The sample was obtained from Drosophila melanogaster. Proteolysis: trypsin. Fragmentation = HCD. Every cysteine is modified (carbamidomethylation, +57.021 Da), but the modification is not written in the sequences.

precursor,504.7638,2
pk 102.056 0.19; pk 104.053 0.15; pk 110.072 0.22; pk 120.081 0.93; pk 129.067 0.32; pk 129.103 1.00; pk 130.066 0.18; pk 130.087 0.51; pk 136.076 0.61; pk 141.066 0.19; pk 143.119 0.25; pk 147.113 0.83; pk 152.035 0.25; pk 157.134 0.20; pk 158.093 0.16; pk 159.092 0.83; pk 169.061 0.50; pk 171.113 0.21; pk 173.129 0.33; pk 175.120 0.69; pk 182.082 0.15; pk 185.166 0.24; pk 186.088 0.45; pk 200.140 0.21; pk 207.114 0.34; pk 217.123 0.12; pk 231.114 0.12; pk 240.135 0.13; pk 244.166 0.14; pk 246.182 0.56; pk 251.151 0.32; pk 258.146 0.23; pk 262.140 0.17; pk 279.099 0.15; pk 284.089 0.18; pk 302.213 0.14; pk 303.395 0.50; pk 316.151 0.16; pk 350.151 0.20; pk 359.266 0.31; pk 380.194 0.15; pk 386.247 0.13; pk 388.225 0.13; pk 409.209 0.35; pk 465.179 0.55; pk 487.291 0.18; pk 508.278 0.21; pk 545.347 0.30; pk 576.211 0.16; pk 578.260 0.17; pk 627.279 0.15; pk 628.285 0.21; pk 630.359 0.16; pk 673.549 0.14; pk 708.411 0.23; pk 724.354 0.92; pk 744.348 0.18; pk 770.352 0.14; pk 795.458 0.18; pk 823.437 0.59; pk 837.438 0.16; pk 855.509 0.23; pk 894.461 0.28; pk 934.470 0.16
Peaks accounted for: y1 147.11, y2 246.18, y3 359.27, y4 545.35, y5 708.41, y6 823.44, b2 186.09, y1-H2O 129.10, y1-NH3 130.09, y7-NH3 934.47, b2-NH3 169.06, b3-NH3 284.09, a2 158.09, internal DYW 465.18, internal DYWI 578.26, Y immonium 136.08, W immonium 159.09
Proposed peptide: GQDYWIVK
Certainty: 99%
Formula: C48H69N11O13 | Precursor error: +5.4 ppm | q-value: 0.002 | Organism: Drosophila melanogaster | Measured neutral mass: 1007.513 Da | Order not shown by the fragments: G1-Q2
Probably mixed in: DGISEVFDK [z=2] - y2 262.14, y3 409.21, y4 508.28, y6 724.35, y7 837.44, y8 894.46